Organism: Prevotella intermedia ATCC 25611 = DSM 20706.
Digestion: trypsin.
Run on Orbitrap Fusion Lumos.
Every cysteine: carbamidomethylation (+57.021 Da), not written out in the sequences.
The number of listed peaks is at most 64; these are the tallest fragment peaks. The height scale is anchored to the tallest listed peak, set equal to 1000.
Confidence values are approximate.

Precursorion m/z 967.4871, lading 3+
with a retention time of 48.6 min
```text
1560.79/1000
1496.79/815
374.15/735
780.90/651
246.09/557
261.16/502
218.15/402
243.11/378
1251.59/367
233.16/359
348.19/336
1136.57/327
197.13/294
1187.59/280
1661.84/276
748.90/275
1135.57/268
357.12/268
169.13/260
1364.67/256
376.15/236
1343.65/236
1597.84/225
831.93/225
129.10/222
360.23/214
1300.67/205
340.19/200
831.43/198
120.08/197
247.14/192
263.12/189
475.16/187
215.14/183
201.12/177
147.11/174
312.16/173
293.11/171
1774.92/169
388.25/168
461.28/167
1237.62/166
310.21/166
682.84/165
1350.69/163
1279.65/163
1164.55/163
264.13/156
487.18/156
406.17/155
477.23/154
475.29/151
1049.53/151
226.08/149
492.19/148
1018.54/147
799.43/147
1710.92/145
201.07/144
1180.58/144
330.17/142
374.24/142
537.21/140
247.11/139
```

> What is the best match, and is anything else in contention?
MNQYETVFILTPVLSDEQM[+15.9949]KEAVAK
P(correct): 99%

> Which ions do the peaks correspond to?
y14 1560.79 | y14-CH4SO 1496.79 | b3 374.15 | y14++ 780.90 | b2 246.09 | y2 218.15 | y11 1251.59 | internal-TVF 348.19 | y11-CH4SO 1187.59 | y15 1661.84 | y14-CH4SO++ 748.90 | b3-NH3 357.12 | y12 1364.67 | y15-CH4SO 1597.84 | y15++ iso1 831.93 | y1-H2O 129.10 | internal-VFI 360.23 | y12-CH4SO 1300.67 | y15++ 831.43 | imm F 120.08 | y2-NH3 201.12 | y1 147.11 | internal-ETV-H2O 312.16 | y16 1774.92 | y4 388.25 | internal-TVFI 461.28 | internal-PVL 310.21 | y12++ 682.84 | y10 1164.55 | internal-NQY 406.17 | internal-ETVF 477.23 | internal-FILT 475.29 | y9 1049.53 | y15-CH4SO++ 799.43 | y16-CH4SO 1710.92 | internal-ETV 330.17 | internal-FIL 374.24 | b4 537.21